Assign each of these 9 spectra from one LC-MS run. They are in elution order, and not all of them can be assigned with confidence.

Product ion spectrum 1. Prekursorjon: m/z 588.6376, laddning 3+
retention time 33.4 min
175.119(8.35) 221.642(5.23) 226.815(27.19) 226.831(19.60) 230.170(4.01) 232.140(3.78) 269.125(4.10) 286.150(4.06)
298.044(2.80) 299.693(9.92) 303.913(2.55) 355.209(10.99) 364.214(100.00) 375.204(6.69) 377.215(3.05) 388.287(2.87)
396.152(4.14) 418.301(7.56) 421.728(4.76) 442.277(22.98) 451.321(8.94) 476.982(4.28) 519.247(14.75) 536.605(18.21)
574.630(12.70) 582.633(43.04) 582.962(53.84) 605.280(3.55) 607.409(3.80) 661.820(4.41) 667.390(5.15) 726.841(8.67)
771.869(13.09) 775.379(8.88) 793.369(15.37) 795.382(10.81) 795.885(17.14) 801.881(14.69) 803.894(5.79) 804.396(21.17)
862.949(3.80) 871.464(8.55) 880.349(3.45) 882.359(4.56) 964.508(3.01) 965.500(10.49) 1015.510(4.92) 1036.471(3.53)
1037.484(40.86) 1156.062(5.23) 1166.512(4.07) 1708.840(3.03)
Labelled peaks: 175.12 [y1]; 232.14 [y2]; 442.28 [y4]; 221.64 [y4^2]; 299.69 [y5^2]; 364.21 [y6^2]; 421.73 [y7^2]; 605.28 [y10^2]; 418.30 [b1]; 1037.48 [b6]; 519.25 [b6^2]; 1166.51 [b7]; 661.82 [b8^2]; 355.21 [y6-H2O^2]; 582.63 [parent-H2O^3]; 582.96 [parent-NH3^3]; 286.15 [ER internal]
Matches:
1. [+304.2071]-IHSEEDERPIGR, carrying a sodium ion in place of a proton (+21.982 Da) at an undetermined site - highly likely

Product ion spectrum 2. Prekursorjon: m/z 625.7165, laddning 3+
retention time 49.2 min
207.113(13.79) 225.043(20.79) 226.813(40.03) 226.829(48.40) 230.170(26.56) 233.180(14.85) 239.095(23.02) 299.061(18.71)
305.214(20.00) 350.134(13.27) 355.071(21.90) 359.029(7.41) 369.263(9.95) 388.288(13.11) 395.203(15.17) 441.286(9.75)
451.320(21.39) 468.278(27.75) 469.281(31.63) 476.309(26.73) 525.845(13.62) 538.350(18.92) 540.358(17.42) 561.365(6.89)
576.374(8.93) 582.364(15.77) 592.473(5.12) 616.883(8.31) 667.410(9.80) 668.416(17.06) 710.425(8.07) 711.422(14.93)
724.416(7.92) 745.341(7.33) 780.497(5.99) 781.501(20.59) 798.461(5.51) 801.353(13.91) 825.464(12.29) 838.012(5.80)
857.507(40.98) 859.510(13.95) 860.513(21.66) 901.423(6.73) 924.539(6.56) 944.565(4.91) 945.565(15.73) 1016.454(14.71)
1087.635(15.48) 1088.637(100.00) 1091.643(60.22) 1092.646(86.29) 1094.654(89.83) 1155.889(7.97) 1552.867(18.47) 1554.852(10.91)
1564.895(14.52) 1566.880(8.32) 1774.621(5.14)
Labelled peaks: 451.32 [y1]; 538.35 [y2]; 724.42 [y4]; 825.46 [y5]; 924.54 [y6]; 369.26 [b1^2]; 476.31 [b3^2]; 525.85 [b4^2]; 576.37 [b5^2]; 305.21 [tag ion]
Matches:
1. [+304.2071]-K[+304.2071]VDVTGT[+27.9949]SK[+304.2071] - less likely

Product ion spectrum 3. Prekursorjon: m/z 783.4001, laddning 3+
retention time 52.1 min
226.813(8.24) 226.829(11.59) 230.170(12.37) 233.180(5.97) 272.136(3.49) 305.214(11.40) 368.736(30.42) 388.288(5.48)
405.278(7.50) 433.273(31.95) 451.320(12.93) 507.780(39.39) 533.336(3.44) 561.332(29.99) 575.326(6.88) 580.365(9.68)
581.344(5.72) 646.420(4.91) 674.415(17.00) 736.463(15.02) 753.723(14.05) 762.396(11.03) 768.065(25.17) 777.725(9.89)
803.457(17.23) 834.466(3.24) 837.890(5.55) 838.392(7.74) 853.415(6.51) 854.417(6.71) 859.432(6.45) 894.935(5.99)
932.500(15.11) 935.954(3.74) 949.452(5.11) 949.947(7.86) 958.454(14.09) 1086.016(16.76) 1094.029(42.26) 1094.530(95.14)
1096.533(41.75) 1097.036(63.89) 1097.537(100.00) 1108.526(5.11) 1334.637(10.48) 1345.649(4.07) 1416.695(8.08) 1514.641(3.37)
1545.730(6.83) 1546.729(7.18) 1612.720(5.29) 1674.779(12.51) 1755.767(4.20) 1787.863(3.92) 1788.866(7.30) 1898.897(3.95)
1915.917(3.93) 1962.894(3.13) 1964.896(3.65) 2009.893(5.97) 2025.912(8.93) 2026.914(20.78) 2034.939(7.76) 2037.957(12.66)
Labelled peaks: 451.32 [y1]; 580.37 [y2]; 736.46 [y3]; 368.74 [y3^2]; 507.78 [y5^2]; 1345.65 [y8]; 1416.70 [y9]; 1545.73 [y10]; 1674.78 [y11]; 837.89 [y11^2]; 1787.86 [y12]; 1915.92 [y13]; 433.27 [b1]; 561.33 [b2]; 674.42 [b3]; 803.46 [b4]; 932.50 [b5]; 1334.64 [b9]; 1612.72 [b11]; 834.47 [y4-NH3]; 1898.90 [y13-NH3]; 949.95 [y13-NH3^2]; 405.28 [a1]; 533.34 [a2]; 646.42 [a3]; 777.73 [parent-NH3^3]; 305.21 [tag ion]; 838.39 [y11^2 13C]; 1546.73 [y10 13C]; 1788.87 [y12 13C]
Matches:
1. [+304.2071]-QQIEEATS[+27.9949]DYDREK[+304.2071] - about even
2. [+304.2071]-QQIEEAT[+27.9949]SDYDREK[+304.2071] - less likely
These differ only in where the modification sits.

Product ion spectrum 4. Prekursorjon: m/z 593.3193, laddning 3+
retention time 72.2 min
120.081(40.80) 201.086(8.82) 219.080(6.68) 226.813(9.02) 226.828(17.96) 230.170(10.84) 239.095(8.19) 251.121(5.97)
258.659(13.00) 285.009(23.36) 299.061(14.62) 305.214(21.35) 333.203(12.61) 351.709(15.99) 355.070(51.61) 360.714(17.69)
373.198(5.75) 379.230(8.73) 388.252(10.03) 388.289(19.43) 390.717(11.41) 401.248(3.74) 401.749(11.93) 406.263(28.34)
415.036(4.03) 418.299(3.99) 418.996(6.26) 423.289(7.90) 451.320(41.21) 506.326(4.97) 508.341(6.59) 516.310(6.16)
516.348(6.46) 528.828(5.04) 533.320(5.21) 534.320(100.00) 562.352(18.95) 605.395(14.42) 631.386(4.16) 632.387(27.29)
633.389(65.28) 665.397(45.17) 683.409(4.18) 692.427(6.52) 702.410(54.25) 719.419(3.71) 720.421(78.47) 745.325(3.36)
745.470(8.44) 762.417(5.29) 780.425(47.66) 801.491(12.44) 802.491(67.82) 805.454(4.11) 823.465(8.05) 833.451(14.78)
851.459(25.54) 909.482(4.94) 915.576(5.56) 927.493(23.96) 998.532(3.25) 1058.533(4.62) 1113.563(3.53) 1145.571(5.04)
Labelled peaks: 451.32 [y1]; 665.40 [y3]; 333.20 [y3^2]; 780.43 [y4]; 390.72 [y4^2]; 927.49 [y5]; 1058.53 [y6]; 1145.57 [y7]; 406.26 [b1]; 534.32 [b2]; 633.39 [b3]; 720.42 [b4]; 851.46 [b5]; 998.53 [b6]; 1113.56 [b7]; 516.35 [y2-H2O]; 762.42 [y4-H2O]; 909.48 [y5-H2O]; 516.31 [b2-H2O]; 702.41 [b4-H2O]; 833.45 [b5-H2O]; 506.33 [a2]; 605.40 [a3]; 692.43 [a4]; 823.47 [a5]; 219.08 [SM internal]; 120.08 [imm(F)]; 305.21 [tag ion]
Matches:
1. [+304.2071]-TQVSMFDMT[-18.0106]K[+304.2071] - highly likely
Modified residues: a TMTpro tag on the N-terminus, dehydration on T9 and a TMTpro tag on K10
Intensity explained: 60%
Bond coverage: 8 of 9

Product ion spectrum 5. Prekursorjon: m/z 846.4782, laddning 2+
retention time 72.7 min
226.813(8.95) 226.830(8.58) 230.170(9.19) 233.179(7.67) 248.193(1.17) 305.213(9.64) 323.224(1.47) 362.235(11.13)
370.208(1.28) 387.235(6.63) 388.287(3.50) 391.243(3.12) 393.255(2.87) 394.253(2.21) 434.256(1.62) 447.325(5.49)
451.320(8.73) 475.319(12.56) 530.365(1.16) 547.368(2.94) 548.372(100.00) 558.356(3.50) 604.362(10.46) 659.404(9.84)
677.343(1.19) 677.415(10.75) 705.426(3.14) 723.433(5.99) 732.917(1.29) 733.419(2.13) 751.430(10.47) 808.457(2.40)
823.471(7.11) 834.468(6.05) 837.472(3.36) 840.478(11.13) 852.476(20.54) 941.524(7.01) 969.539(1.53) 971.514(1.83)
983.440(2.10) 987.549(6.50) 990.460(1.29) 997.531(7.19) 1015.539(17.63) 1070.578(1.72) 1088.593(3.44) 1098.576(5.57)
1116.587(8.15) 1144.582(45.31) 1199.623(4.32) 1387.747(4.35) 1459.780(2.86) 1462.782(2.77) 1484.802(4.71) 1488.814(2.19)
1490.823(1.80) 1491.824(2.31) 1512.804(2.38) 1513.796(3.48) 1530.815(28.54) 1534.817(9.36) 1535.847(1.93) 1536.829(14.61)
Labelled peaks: 451.32 [y1]; 548.37 [y2]; 677.42 [y3]; 840.48 [y4]; 941.52 [y5]; 1088.59 [y6]; 362.24 [b1]; 475.32 [b2]; 604.36 [b3]; 751.43 [b4]; 852.48 [b5]; 1015.54 [b6]; 1144.58 [b7]; 530.37 [y2-H2O]; 659.40 [y3-H2O]; 1070.58 [y6-H2O]; 1199.62 [y7-H2O]; 733.42 [b4-H2O]; 834.47 [b5-H2O]; 997.53 [b6-H2O]; 447.33 [a2]; 723.43 [a4]; 987.55 [a6]; 1116.59 [a7]; 837.47 [parent-H2O^2]; 305.21 [tag ion]
Matches:
1. [+304.2071]-GLT[+27.9949]FTYEPK[+304.2071] - highly likely
Modified residues: a TMTpro tag on the N-terminus, formylation on T3 and a TMTpro tag on K9
Intensity explained: 66%
Bond coverage: 8 of 8

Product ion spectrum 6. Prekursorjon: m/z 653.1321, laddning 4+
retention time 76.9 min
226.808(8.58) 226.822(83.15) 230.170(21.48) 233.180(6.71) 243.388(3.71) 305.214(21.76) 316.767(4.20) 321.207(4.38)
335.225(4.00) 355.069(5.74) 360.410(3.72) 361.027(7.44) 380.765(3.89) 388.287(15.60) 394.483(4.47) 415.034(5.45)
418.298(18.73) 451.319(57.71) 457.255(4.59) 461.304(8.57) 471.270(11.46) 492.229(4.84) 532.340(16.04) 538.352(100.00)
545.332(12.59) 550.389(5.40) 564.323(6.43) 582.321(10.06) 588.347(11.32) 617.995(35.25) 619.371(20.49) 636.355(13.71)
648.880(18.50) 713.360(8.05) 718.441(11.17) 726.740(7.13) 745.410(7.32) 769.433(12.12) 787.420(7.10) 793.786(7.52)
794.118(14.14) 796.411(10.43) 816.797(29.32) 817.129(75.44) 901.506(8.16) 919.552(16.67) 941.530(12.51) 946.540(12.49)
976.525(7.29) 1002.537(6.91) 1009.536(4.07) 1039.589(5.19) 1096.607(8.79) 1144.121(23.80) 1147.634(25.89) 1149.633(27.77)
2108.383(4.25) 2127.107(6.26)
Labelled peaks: -
Matches: not identified

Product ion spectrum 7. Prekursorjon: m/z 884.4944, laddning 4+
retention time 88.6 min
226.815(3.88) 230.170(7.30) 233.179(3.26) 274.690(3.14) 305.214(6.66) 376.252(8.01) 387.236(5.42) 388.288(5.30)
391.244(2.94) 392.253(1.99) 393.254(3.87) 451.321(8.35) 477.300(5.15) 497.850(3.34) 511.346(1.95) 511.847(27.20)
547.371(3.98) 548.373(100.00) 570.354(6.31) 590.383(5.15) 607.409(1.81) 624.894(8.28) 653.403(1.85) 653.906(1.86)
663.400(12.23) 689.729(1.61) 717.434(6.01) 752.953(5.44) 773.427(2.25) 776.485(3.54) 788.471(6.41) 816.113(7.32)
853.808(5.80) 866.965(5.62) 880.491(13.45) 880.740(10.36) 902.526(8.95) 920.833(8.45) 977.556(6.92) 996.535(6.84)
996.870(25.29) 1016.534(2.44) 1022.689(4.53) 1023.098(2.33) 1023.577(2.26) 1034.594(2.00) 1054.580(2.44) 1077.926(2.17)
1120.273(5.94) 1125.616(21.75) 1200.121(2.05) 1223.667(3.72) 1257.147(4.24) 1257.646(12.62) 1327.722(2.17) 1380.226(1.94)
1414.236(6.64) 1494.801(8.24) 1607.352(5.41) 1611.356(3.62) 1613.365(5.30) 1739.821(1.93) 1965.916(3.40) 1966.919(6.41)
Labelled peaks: -
Matches: not identified

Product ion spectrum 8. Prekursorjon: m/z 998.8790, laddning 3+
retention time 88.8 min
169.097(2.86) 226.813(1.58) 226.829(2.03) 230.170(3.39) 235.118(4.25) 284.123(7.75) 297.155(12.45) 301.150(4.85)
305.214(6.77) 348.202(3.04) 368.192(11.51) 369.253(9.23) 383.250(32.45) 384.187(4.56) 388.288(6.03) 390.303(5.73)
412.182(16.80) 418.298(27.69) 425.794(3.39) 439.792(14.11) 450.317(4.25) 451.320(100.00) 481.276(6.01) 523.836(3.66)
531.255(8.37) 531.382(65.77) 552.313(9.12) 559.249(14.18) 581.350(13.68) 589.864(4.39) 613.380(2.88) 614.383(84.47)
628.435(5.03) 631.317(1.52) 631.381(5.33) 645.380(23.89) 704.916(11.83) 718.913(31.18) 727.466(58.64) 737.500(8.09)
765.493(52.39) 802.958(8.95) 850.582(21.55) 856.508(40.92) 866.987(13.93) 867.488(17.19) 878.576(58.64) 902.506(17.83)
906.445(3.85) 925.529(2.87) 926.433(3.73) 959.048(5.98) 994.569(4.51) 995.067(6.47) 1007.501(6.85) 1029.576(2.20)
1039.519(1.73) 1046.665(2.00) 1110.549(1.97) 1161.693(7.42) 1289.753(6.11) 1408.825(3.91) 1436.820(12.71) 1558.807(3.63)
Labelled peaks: 451.32 [y1]; 614.38 [y2]; 727.47 [y3]; 856.51 [y4]; 1007.50 [y5]; 1558.81 [y11]; 418.30 [b1]; 531.38 [b2]; 628.44 [b3]; 765.49 [b4]; 383.25 [b4^2]; 878.58 [b5]; 439.79 [b5^2]; 1046.67 [b7]; 523.84 [b7^2]; 1161.69 [b8]; 581.35 [b8^2]; 1289.75 [b9]; 645.38 [b9^2]; 1436.82 [b10]; 718.91 [b10^2]; 802.96 [b12^2]; 866.99 [b13^2]; 902.51 [b14^2]; 959.05 [b15^2]; 994.57 [b16^2]; 531.26 [y6-NH3^2]; 390.30 [a1]; 737.50 [a4]; 850.58 [a5]; 1408.83 [a10]; 169.10 [PA internal]; 235.12 [PH internal]; 284.12 [PAD internal]; 297.16 [PAQ internal]; 348.20 [LPH internal]; 368.19 [PAQA internal]; 412.18 [PADQ internal]; 481.28 [PAQAL internal]; 552.31 [PAQALA internal]; 559.25 [PADQF internal]; 631.32 [PHIPAD internal]; 305.21 [tag ion]; 867.49 [b13^2 13C]; 995.07 [b16^2 13C]
Matches:
1. [+304.2071]-LLPHIPADQFPAQALAC[+47.9847]ELYK[+304.2071] - highly likely
Modified residues: a TMTpro tag on the N-terminus, trioxidation on C17 and a TMTpro tag on K21
Intensity explained: 92%
Bond coverage: 18 of 20

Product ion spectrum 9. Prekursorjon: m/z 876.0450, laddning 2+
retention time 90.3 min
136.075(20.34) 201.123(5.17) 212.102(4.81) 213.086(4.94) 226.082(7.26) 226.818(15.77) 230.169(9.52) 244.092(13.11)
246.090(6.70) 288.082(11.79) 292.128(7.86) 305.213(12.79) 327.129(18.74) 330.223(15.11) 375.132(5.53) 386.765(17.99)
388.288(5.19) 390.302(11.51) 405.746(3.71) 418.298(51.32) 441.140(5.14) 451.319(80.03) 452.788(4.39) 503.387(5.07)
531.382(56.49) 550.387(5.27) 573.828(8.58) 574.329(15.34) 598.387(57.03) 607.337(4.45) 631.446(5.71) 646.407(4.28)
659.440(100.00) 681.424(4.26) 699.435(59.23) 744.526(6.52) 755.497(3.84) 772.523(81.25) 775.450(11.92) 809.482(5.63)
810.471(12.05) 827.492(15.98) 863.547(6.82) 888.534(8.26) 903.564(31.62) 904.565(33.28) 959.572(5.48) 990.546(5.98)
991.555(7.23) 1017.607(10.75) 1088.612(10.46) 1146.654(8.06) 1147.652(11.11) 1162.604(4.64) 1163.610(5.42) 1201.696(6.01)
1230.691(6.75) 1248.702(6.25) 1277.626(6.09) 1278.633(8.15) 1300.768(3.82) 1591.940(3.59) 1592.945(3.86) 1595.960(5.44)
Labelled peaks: 451.32 [y1]; 550.39 [y2]; 863.55 [y5]; 646.41 [b3]; 775.45 [b4]; 888.53 [b5]; 959.57 [b6]; 1088.61 [b7]; 1201.70 [b8]; 1300.77 [b9]; 305.21 [tag ion]
Matches:
1. [+304.2071]-T[+27.9949]VLEIAELVK[+304.2071] - about even

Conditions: Protease used: trypsin. MS/MS acquired on Orbitrap Fusion Lumos.